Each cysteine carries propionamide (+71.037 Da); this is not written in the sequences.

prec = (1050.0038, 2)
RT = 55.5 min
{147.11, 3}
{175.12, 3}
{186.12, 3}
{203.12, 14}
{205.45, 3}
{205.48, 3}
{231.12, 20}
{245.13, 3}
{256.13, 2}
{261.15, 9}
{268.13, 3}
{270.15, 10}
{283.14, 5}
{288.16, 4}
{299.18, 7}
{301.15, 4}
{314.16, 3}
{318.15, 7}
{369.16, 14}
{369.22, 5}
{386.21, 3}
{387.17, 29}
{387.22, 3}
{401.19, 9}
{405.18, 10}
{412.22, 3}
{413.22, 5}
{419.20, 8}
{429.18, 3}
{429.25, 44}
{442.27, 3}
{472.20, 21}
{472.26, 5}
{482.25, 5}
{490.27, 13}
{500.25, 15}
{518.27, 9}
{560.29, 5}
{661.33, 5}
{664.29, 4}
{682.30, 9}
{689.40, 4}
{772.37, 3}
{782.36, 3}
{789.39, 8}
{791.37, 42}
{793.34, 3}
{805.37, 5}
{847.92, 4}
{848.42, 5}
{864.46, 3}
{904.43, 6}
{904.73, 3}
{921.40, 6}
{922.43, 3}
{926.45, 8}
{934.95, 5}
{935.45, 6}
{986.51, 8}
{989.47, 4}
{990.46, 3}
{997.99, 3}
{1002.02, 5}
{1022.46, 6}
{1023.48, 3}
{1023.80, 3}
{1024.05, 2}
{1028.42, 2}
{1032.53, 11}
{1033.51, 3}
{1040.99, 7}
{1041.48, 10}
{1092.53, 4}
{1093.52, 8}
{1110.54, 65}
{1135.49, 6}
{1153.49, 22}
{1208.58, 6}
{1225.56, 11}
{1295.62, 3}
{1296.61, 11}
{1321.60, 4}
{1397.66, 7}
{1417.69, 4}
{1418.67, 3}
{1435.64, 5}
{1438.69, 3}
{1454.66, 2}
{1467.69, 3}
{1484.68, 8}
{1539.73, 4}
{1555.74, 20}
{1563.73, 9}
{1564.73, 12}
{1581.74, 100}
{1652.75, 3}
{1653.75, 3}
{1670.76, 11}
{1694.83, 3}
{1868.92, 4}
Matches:
1) MVSSLPSTADPSHQTMPANK (confident)
Mods: none
Taxon: Homo sapiens
Order not fixed by the main ion series: M1-V2, P11-S12, P17-A18
Fragment assignments: [(147.11, "y1+"), (261.15, "y2+"), (429.25, "y4+"), (560.29, "y5+"), (661.33, "y6+"), (789.39, "y7+"), (926.45, "y8+"), (1110.54, "y10+"), (1225.56, "y11+"), (1296.61, "y12+"), (1397.66, "y13+"), (1484.68, "y14+"), (1581.74, "y15+"), (791.37, "y15++"), (1694.83, "y16+"), (847.92, "y16++"), (934.95, "y18++"), (231.12, "b2+"), (318.15, "b3+"), (405.18, "b4+"), (518.27, "b5+"), (989.47, "b10+"), (1539.73, "b15+"), (1670.76, "b16+"), (412.22, "y4-NH3+"), (772.37, "y7-NH3+"), (1092.53, "y10-H2O+"), (1093.52, "y10-NH3+"), (1563.73, "y15-H2O+"), (1564.73, "y15-NH3+"), (782.36, "y15-H2O++"), (387.17, "b4-H2O+"), (500.25, "b5-H2O+"), (1652.75, "b16-H2O+"), (1653.75, "b16-NH3+"), (203.12, "a2+"), (490.27, "a5+"), (1040.99, "p-H2O++"), (1041.48, "p-NH3++"), (270.15, "int(SSL-H2O)"), (283.14, "int(PAN)"), (288.16, "int(SSL)"), (401.19, "int(TMPA)"), (682.30, "int(PSHQTM)"), (848.42, "y16++ isotope"), (935.45, "y18++ isotope")]

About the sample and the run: Species: Homo sapiens. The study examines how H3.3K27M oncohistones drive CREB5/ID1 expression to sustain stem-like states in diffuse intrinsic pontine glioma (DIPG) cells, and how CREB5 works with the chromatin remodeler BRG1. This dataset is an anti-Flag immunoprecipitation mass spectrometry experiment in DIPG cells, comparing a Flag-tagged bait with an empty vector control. Proteolysis: trypsin. Measured on Q Exactive HF (HCD).